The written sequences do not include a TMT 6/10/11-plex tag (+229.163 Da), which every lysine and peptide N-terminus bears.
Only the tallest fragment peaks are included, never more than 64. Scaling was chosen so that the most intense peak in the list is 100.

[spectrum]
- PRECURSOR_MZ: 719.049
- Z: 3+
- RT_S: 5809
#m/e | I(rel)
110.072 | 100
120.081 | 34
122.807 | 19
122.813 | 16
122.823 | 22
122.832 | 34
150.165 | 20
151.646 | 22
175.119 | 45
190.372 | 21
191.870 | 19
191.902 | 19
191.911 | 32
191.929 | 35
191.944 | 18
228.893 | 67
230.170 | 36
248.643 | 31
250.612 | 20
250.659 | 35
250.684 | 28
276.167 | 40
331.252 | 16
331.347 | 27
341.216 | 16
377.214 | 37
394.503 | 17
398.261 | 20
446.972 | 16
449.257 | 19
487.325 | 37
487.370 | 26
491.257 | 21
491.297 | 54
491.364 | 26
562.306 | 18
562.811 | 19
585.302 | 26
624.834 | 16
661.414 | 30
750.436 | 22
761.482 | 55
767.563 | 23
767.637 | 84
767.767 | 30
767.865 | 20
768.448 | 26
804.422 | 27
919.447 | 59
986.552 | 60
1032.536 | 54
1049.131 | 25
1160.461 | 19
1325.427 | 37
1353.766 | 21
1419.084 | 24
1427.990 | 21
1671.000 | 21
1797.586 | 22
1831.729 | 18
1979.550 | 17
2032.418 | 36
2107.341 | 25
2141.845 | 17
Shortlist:
#1 PAPATTFAHLDATTNLER | 90%
Formula: C92[13C]4H152N25[15N]O30
Monoisotopic mass: 2154.1272 Da
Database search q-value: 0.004
Source protein: ATP synthase subunit beta (atpD, A0A171J9P8)
Protein positions: 313-330
Cleavage: one end was not made by the enzyme
Stretches of unproven order: P1-A2, P3-T6, F7-A8, A12-E17
Assigned peaks:
y1+: 175.119
y7+: 804.422
y8+: 919.447
y9+: 1032.536
y10++: 585.302
b2+: 398.261
b6+: 768.448
b8+: 986.552
b9++: 562.306
b6-H2O+: 750.436
immonium H: 110.072
immonium F: 120.081
cleaved tag: 230.170
b9++ 13C: 562.811

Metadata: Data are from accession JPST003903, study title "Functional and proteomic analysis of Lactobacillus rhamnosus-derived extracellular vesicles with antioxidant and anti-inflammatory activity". Organism: Lacticaseibacillus rhamnosus. Recorded for this sample: strain: BS-Pro-8 (KCTC 15876BP); material: bacterial vesicles (extracellular vesicles and cell-derived vesicles, pooled); method: TMT 6-plex, nano-LC C18, Orbitrap Exploris 480; tmt channels: extracellular vesicles and cell-derived vesicles. Protein digestion was performed with trypsin. The peptide ions were fragmented by HCD.